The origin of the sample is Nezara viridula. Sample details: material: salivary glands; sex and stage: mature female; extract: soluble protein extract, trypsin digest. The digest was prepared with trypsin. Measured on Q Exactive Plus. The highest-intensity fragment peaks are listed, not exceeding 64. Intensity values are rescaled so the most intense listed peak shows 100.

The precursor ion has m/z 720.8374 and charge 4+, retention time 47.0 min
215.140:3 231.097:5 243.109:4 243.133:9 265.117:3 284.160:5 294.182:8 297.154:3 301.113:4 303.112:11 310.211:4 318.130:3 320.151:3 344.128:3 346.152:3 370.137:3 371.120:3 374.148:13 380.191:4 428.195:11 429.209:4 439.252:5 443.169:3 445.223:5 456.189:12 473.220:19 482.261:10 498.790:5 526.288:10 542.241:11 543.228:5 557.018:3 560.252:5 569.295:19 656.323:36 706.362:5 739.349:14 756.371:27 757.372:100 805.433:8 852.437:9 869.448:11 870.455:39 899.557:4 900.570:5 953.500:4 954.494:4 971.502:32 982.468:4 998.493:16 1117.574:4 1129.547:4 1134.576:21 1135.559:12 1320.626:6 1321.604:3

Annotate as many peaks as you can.
internal TL (215.140), internal TE (231.097), internal GNA (243.109), internal IE (243.133), internal YT (265.117), internal VSP (284.160), y2 (294.182), internal NGE (301.113), b3 (303.112), internal PVI (310.211), internal TES (318.130), y6-NH3++ (320.151), a4 (346.152), b4 (374.148), internal PVIE (439.252), a5 (445.223), b5-NH3 (456.189), b5 (473.220), y4 (482.261), b6-H2O (542.241), b6-NH3 (543.228), b6 (560.252), y5 (569.295), y6 (656.323), b8-NH3 (739.349), b8 (756.371), y7 (757.372), b9-NH3 (852.437), b9 (869.448), y8 (870.455), y9-H2O (953.500), y9-NH3 (954.494), y9 (971.502), b10 (998.493), b11 (1129.547), y10 (1134.576), y12 (1320.626)

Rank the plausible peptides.
MGNAVSPVIEMTESNGEYTLTSSSTFK [0.99]

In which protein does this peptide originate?
Fatty acid-binding protein, muscle (NEZAVI_LOCUS14213, A0A9P0MVU7), residues 35 to 61.

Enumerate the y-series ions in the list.
y2, y4, y5, y6, y7, y8, y9, y10 and y12.